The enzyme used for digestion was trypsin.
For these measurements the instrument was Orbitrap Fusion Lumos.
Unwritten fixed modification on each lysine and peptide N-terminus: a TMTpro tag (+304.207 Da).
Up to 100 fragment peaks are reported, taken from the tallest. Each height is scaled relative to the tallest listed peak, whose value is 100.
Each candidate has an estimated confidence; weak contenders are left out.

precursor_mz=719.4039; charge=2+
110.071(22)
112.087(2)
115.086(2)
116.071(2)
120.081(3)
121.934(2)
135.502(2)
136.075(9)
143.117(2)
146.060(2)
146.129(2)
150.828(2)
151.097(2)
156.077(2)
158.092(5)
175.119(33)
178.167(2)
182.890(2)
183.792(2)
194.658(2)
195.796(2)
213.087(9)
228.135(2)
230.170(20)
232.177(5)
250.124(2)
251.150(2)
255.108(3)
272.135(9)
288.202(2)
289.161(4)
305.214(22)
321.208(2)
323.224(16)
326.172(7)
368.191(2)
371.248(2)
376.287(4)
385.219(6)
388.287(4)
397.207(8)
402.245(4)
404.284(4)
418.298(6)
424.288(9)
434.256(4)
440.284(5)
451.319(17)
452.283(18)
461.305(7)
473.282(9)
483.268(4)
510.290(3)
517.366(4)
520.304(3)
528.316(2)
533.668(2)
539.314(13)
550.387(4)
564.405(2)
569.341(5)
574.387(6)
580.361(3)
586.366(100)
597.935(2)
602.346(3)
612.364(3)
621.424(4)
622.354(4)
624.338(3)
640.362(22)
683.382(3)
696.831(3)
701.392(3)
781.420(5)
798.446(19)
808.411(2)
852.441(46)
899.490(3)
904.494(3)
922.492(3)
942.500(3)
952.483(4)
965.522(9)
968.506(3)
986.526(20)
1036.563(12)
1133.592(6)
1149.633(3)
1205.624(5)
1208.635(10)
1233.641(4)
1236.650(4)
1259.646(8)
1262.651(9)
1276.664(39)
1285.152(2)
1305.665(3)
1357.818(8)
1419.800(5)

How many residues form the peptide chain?
The peptide is 10 residues long.

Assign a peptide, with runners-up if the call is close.
FSTPDLALNR (firm, 99%)

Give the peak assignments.
112.087 [imm. R-NH3], 120.081 [imm. F], 158.092 [y1-NH3], 175.119 [y1], 213.087 [internal PD], 228.135 [internal LN], 272.135 [y2-NH3], 289.161 [y2], 305.214 [intact tag], 326.172 [internal PDL], 385.219 [y3-NH3], 397.207 [internal PDLA], 402.245 [y3], 424.288 [a1], 452.283 [b1], 473.282 [y4], 510.290 [internal PDLAL], 539.314 [b2], 569.341 [y5-NH3], 586.366 [y5], 612.364 [a3], 622.354 [b3-H2O], 624.338 [internal PDLALN], 640.362 [b3], 683.382 [y6-H2O], 701.392 [y6], 781.420 [y7-NH3], 798.446 [y7], 852.441 [b5], 899.490 [y8], 965.522 [b6], 968.506 [y9-H2O], 986.526 [y9], 1036.563 [b7]

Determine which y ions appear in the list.
y1, y2, y3, y4, y5, y6, y7, y8 and y9.

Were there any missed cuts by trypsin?
Zero missed sites.